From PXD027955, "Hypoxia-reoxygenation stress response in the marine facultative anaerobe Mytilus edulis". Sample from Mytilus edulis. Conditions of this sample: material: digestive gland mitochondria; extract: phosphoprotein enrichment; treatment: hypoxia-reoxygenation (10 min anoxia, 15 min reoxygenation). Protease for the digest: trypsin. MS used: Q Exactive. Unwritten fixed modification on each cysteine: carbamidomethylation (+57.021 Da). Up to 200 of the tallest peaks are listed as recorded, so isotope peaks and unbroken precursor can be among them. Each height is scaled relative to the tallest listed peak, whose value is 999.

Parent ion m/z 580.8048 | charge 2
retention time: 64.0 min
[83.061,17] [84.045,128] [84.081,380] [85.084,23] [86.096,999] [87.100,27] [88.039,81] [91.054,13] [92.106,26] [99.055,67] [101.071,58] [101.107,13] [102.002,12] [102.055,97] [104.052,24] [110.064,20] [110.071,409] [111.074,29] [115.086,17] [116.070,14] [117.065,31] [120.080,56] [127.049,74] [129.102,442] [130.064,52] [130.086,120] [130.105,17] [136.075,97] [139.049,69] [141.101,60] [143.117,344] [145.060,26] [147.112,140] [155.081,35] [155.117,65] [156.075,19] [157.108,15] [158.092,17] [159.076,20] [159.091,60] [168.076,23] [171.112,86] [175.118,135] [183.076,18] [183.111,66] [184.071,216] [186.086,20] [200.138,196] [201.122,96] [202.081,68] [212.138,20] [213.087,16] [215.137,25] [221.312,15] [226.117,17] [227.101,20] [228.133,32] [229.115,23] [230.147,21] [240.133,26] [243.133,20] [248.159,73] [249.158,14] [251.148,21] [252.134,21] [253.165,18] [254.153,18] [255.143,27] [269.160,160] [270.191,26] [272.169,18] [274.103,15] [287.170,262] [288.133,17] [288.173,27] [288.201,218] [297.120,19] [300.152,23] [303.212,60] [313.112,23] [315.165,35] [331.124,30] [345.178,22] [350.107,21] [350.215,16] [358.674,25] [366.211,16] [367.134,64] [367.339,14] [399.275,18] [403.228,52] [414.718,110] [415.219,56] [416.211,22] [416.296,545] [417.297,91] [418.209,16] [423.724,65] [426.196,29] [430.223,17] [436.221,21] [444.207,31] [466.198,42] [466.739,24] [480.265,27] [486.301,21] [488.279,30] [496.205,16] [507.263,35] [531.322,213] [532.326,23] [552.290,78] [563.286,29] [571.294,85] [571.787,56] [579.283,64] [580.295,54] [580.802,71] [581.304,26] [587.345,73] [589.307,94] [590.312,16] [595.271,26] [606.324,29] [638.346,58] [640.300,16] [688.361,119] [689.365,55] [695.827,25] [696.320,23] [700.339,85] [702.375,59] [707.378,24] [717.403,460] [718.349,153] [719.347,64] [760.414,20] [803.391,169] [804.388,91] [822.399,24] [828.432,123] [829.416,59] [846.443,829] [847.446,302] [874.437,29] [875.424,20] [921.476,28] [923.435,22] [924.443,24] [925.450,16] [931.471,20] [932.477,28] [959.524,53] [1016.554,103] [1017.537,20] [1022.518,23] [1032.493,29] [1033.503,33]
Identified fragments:
| m/z | ion |
|---|---|
| 147.11 | y1 +K |
| 303.21 | y2 +R |
| 416.30 | y3 +L |
| 531.32 | y4 +D |
| 717.40 | y5 +W |
| 846.44 | y6 +E |
| 423.72 | y6++ |
| 959.52 | y7 +I |
| 480.27 | y7++ |
| 1016.55 | y8 +G |
| 552.29 | y9++ +S |
| 145.06 | b2 +GS |
| 202.08 | b3 +G |
| 315.17 | b4 +I |
| 444.21 | b5 +E |
| 129.10 | y1-H2O |
| 130.09 | y1-NH3 |
| 399.28 | y3-NH3 |
| 828.43 | y6-H2O |
| 829.42 | y6-NH3 |
| 414.72 | y6-H2O++ |
| 127.05 | b2-H2O |
| 184.07 | b3-H2O |
| 426.20 | b5-H2O |
| 117.07 | a2 |
| 287.17 | a4 |
| 416.21 | a5 |
| 580.80 | p++ |
| 143.12 | internal-GI-CO |
| 171.11 | internal-GI |
| 201.12 | internal-DL-CO |
| 215.14 | internal-IE-CO |
| 229.12 | internal-DL |
| 243.13 | internal-IE |
| 270.19 | internal-LR |
| 300.15 | internal-GIE |
| 571.29 | internal-WDLR |
| 84.05 | immonium E-H2O |
| 84.08 | immonium K-NH3 |
| 86.10 | immonium L/I |
| 88.04 | immonium D |
| 101.11 | immonium K |
| 102.06 | immonium E |
| 159.09 | immonium W |
| 85.08 | immonium K-NH3 iso1 |
| 87.10 | immonium L/I iso1 |
| 130.11 | y1-H2O iso1 |
| 288.17 | a4 iso1 |
| 415.22 | y6-H2O++ iso1 |
| 417.30 | y3 iso1 |
| 532.33 | y4 iso1 |
| 581.30 | p++ iso1 |
| 847.45 | y6 iso1 |
Putative peptide: GSGIEWDLRK (99%)
Chemical formula: C51H81N15O16
Theoretical neutral mass: 1159.5986 Da
Intensity explained: 61%
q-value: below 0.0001